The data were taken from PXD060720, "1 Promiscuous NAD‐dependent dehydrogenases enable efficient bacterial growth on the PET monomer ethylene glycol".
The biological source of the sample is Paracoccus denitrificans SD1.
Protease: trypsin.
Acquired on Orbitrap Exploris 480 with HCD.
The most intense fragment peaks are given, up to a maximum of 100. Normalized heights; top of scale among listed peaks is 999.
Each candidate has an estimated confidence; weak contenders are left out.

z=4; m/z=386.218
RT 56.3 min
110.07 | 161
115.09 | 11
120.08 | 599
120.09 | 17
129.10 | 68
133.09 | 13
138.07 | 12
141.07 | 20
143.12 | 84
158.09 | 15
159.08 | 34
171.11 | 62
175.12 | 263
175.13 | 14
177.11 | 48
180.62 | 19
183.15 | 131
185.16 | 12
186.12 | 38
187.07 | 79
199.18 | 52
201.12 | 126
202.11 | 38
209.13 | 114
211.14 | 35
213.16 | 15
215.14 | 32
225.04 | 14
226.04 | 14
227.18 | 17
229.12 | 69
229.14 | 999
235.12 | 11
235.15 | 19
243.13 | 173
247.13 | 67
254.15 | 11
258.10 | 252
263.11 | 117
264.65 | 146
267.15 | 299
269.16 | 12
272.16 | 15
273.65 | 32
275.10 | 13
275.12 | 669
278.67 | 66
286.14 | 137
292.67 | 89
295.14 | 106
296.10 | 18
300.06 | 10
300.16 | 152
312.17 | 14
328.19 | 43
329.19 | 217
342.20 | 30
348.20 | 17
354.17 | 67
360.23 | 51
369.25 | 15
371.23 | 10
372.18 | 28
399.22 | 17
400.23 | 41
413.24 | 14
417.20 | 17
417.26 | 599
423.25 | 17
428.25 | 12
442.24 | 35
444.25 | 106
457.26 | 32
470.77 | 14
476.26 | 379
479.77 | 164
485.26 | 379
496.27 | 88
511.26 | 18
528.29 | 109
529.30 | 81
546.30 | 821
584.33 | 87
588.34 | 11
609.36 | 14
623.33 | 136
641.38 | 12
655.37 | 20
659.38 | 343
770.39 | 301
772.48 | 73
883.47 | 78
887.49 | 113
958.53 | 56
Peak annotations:
110.07  H immonium
138.07  b2++
143.12  int(VA-CO)
158.09  y1-NH3
159.08  int(AD-CO)
171.11  int(VA)
175.12  y1
180.62  y3++
183.15  int(PL-CO)
185.16  int(LV-CO)
186.12  int(GK)
187.07  int(AD)
199.18  int(LL-CO)
201.12  int(DL-CO)
209.13  y4++
211.14  int(PL)
213.16  int(LV)
227.18  int(LL)
229.12  int(DL)
235.12  int(HP)
243.13  b4++
247.13  a2
264.65  y5-H2O++
273.65  y5++
275.12  b2
286.14  int(VAD)
292.67  b5++
300.16  int(ADL)
328.19  b6++
342.20  int(DLL)
348.20  int(HPL)
354.17  b3-H2O
360.23  y3
372.18  b3
399.22  int(LVAD)
400.23  y4-NH3
413.24  int(ADLL)
417.26  y4
423.25  y12+++
442.24  b8++
444.25  y8++
457.26  a4
470.77  y9-H2O++
479.77  y9++
485.26  b4
496.27  int(PLVAD)
528.29  y5-H2O
529.30  y10++
546.30  y5
584.33  b5
609.36  int(PLVADL)
641.38  y6-H2O
655.37  b6
659.38  y6
770.39  b7
883.47  b8
887.49  y8
958.53  y9
Match: HHPLVADLLEGGKR (99%)
Mods: none | Theoretical neutral mass: 1540.8474 Da | From protein: Electron transfer flavoprotein-ubiquinone oxidoreductase (Pden_0425, A1AZ45) | Protein positions: 281-294 | Species: Paracoccus denitrificans | Neutral mass: 1540.843 Da | Residues whose order the peaks leave open: G12-K13